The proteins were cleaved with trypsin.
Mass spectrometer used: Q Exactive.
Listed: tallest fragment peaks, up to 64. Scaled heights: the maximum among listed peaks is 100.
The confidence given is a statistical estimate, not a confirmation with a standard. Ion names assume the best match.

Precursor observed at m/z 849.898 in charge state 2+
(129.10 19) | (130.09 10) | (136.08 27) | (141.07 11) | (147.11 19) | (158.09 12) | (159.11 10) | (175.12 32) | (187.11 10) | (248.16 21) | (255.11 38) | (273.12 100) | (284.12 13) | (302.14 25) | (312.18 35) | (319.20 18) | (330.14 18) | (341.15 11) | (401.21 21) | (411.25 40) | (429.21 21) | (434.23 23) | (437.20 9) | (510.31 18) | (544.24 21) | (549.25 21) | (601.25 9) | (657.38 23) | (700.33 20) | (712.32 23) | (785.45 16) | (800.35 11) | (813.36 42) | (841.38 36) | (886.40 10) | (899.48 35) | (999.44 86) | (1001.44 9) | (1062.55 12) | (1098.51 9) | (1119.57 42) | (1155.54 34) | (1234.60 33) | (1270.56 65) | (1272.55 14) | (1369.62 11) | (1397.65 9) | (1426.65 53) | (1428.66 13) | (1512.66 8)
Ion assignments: 175.12: y1 +R, 312.18: y2 +H, 411.25: y3 +V, 510.31: y4 +V, 657.38: y5 +F, 785.45: y6 +Q, 899.48: y7 +N, 1062.55: y8 +Y, 1119.57: y9 +G, 1234.60: y10 +D, 1397.65: y11 +Y, 1512.66: y12 +D, 800.35: y13(2+) +S, 187.11: b2 +VS, 302.14: b3 +D, 158.09: y1-NH3, 284.12: b3-H2O, 1270.56: b11-H2O, 1369.62: b12-H2O, 159.11: a2, 841.38: precursor-NH3(2+), 136.08: imm(Y)
Proposed sequence: VSDYDGYNQFVVHR
Assignment confidence: 0.99
Calculated monoisotopic mass: 1697.7798 Da
Share of listed intensity explained: 43%
Bonds covered: 13 of 13
Observed mass: 1697.781 Da
Order not shown by the fragments: none